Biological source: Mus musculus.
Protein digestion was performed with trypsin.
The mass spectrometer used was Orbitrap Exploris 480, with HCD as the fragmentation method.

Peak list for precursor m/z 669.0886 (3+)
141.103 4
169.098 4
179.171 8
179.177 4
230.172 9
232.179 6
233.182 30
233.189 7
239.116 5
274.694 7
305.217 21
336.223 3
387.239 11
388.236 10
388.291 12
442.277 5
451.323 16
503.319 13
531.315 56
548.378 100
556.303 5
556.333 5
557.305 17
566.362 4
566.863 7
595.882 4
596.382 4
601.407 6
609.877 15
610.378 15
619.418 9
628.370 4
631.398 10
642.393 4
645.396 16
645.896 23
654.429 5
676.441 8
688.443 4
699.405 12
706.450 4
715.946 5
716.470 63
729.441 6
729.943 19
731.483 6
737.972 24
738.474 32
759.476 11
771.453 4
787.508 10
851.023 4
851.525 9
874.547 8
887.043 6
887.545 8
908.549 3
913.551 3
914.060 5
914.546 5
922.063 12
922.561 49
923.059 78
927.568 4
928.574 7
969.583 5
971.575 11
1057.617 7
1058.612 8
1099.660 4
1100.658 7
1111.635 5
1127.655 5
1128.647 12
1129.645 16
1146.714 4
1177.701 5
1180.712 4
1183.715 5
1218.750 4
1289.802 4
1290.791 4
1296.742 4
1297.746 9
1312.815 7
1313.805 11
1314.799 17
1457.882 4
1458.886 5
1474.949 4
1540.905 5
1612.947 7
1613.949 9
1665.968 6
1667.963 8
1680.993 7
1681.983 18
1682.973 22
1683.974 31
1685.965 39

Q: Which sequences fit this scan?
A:
- [TMTpro]-PEPAK[TMTpro]SAPAPK[TMTpro], 99%

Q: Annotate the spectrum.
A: {"451.323": "y(1)+", "548.378": "y(2)+", "274.694": "y(2)++", "619.418": "y(3)+", "716.470": "y(4)+", "787.508": "y(5)+", "874.547": "y(6)+", "1474.949": "y(9)+", "737.972": "y(9)++", "531.315": "b(2)+", "628.370": "b(3)+", "699.405": "b(4)+", "566.362": "b(5)++", "1218.750": "b(6)+", "609.877": "b(6)++", "645.396": "b(7)++", "1457.882": "b(9)+", "729.441": "b(9)++", "601.407": "y(3)-H2O+", "503.319": "a(2)+", "688.443": "PAK[TMTpro]S internal", "759.476": "PAK[TMTpro]SA internal", "305.217": "intact tag", "610.378": "b(6)++ isotope", "645.896": "b(7)++ isotope", "738.474": "y(9)++ isotope", "1458.886": "b(9)+ isotope"}

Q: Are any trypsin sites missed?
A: Number missed: 1, directly after K5.

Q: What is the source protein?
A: Histone H2B type 1-C/E/G (H2bc4, Q6ZWY9), residues 2 to 12 (other genes whose proteins hold it: 5).